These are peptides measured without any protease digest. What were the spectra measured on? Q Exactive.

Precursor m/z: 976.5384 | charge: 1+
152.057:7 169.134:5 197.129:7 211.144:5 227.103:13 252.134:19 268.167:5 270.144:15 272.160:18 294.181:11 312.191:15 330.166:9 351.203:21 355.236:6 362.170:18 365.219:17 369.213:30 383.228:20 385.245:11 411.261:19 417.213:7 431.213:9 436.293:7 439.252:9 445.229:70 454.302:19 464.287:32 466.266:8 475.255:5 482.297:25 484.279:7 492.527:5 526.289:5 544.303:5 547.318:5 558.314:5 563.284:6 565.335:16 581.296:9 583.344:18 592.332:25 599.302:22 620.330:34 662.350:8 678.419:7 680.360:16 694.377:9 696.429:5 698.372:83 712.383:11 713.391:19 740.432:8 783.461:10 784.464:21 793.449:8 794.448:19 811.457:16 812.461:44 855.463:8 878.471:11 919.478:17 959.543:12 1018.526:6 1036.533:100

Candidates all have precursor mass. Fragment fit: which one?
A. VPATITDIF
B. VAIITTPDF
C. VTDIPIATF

Answer: A
A count of matched b and y ions gives 7 for A, 2 for B and 2 for C.

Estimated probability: 99%
Assignments:
m/z 197.129: b2
m/z 268.167: b3
m/z 369.213: b4
m/z 482.297: b5
m/z 583.344: b6
m/z 698.372: b7
m/z 811.457: b8
m/z 351.203: b4-H2O
m/z 464.287: b5-H2O
m/z 565.335: b6-H2O
m/z 680.360: b7-H2O
m/z 793.449: b8-H2O
m/z 169.134: a2
m/z 454.302: a5
m/z 783.461: a8
m/z 252.134: int(PAT-H2O)
m/z 270.144: int(PAT)
m/z 330.166: int(ITD)
m/z 383.228: int(PATI)
m/z 431.213: int(TITD)
m/z 484.279: int(PATIT)
m/z 599.302: int(PATITD)